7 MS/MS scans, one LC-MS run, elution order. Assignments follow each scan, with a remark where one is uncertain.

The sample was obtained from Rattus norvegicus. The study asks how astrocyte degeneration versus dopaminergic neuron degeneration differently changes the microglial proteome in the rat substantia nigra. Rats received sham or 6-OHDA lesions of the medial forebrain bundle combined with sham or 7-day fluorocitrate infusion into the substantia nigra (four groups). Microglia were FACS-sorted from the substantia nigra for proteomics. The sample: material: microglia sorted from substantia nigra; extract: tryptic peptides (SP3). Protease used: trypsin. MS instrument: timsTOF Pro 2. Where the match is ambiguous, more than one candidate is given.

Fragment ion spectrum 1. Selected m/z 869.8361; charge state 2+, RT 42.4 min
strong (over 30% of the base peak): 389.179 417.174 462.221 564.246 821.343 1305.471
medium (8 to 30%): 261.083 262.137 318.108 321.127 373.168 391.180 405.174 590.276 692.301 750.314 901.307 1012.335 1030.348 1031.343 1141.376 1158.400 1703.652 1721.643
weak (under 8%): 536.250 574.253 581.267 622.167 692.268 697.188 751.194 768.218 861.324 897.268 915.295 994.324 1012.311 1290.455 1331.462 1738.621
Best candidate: YNGVFQEC(triox)C(cam)QAEDK (probable, 90%)
Chemical formula: C70H103N19O29S2
Theoretical neutral mass: 1737.6611 Da
Share of listed intensity explained: 72%
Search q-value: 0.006
Species: Bos taurus
Order taken from the database: Y1-V4, D13-K14
Fragment matches: 261.083 [b2-NH3], 262.137 [y2], 318.108 [b3-NH3], 373.168 [y3-H2O], 391.180 [y3], 405.174 [int. FQE], 417.174 [b4-NH3], 462.221 [y4], 564.246 [b5-NH3], 581.267 [b5], 590.276 [y5], 692.301 [b6-NH3], 750.314 [y6], 821.343 [b7-NH3], 861.324 [parent-NH3++], 901.307 [y7], 1012.335 [y8-H2O], 1030.348 [y8], 1141.376 [y9-NH3], 1158.400 [y9], 1305.471 [y10], 1331.462 [b11-NH3]

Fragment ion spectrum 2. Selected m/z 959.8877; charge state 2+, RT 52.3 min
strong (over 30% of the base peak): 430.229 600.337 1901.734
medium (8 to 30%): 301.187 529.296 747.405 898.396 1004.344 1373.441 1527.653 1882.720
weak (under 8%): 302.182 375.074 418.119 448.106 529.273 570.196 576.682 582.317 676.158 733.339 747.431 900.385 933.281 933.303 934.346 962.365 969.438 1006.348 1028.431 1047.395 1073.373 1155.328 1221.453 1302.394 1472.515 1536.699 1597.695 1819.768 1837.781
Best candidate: C(cam)C(cam)AADDKEAC(triox)FAVEGPK (probable, 90%)
Chemical formula: C76H119N21O31S3
Theoretical neutral mass: 1917.7543 Da
Share of listed intensity explained: 53%
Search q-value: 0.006
Species: Bos taurus
Order taken from the database: C1-A3, A4-E8, G15-K17
Fragment matches: 301.187 [y3], 430.229 [y4], 529.296 [y5], 582.317 [y6-H2O], 600.337 [y6], 747.405 [y7], 898.396 [y8], 933.303 [b8-NH3], 969.438 [y9], 1004.344 [b9-NH3], 1155.328 [b10-NH3], 1302.394 [b11-NH3], 1373.441 [b12-NH3], 1472.515 [b13-NH3], 1527.653 [y14]

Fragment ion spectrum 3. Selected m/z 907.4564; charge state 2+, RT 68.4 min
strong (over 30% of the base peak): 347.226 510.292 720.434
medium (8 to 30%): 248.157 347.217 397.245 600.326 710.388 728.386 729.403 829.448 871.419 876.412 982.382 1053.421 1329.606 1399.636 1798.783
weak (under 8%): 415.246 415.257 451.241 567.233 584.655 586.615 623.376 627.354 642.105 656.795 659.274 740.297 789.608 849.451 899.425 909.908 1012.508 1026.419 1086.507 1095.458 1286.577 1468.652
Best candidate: SITIANQTNC(triox)PLYVTK (probable, 90%)
Chemical formula: C77H128N20O28S
Theoretical neutral mass: 1812.8928 Da
Share of listed intensity explained: 62%
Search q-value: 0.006
Species: Rattus norvegicus
Order taken from the database: S1-I4, A5-N6, T15-K16
Fragment matches: 248.157 [y2], 347.226 [y3], 397.245 [b4-H2O], 415.257 [b4], 510.292 [y4], 600.326 [b6], 623.376 [y5], 710.388 [b7-H2O], 720.434 [y6], 728.386 [b7], 829.448 [b8], 871.419 [y7], 1086.507 [y9], 1286.577 [b12-H2O], 1399.636 [y12]

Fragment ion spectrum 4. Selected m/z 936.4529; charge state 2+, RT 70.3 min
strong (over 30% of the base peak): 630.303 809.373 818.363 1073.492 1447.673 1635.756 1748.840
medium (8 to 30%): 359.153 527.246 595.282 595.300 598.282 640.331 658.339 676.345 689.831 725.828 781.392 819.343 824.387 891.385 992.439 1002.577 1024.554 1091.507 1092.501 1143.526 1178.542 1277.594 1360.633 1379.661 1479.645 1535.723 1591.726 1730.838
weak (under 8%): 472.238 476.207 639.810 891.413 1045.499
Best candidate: MSGDLSSNVTVSVTSSTIS (probable, 90%)
Chemical formula: C75H130N20O33S
Theoretical neutral mass: 1870.8830 Da
Share of listed intensity explained: 50%
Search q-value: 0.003
Species: Homo sapiens
Order taken from the database: M1-V9, T14-S19
Fragment matches: 595.300 [y6], 676.345 [y7-H2O], 781.392 [y8], 891.385 [b9], 992.439 [b10], 1073.492 [b11-H2O], 1091.507 [b11], 1178.542 [b12], 1277.594 [b13], 1360.633 [b14-H2O], 1447.673 [b15-H2O], 1635.756 [b17-H2O], 1748.840 [b18-H2O]

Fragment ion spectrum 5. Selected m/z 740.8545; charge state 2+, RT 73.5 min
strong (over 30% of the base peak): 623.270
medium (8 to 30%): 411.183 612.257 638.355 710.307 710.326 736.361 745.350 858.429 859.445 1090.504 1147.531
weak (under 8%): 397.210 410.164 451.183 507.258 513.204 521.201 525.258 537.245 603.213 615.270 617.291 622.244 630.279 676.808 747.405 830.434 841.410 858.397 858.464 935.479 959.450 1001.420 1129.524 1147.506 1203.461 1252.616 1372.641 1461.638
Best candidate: GYLGPEQLPDC(triox)LK (probable, 85%)
Chemical formula: C64H101N15O23S
Theoretical neutral mass: 1479.6915 Da
Share of listed intensity explained: 58%
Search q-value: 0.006
Order taken from the database: G1-L3, P5-E6, P9-D10, C11-K13
Fragment matches: 397.210 [int. LGPE], 411.183 [y3], 537.245 [y9-NH3++], 617.291 [b6], 623.270 [y5], 736.361 [y6], 745.350 [b7], 830.434 [a8], 841.410 [b8-NH3], 858.429 [b8], 1090.504 [y9], 1129.524 [y10-H2O], 1147.531 [y10]

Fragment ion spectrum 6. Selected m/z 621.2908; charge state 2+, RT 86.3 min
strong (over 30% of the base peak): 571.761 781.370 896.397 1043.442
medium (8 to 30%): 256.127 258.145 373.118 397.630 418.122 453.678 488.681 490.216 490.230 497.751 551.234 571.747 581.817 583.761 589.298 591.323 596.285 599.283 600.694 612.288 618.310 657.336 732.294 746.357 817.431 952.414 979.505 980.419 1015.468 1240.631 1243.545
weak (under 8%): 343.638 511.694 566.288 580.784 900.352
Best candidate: VVM(ox)DYN(deam)NLEK (possible, 50%); VVM(ox)DYNN(deam)LEK (possible, 50%)
The site of the modification is ambiguous.
Species: Rattus norvegicus
Fragment matches (first sequence): 258.145 [y2-H2O], 571.761 [y9++], 612.288 [parent-H2O++], 618.310 [y5], 781.370 [y6], 896.397 [y7], 1043.442 [y8]

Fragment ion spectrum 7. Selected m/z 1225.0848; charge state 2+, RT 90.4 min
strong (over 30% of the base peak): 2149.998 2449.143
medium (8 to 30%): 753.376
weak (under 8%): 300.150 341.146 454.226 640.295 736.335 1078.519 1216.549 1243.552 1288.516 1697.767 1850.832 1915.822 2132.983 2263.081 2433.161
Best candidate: DAIPENLPPLTADFAEDKDVC(triox)K (unlikely, 30%)
Fragment matches: 300.150 [b3], 341.146 [int. PEN], 640.295 [b6], 753.376 [b7], 1216.549 [parent-NH3++], 2132.983 [y19-NH3], 2149.998 [y19], 2263.081 [y20], 2449.143 [parent]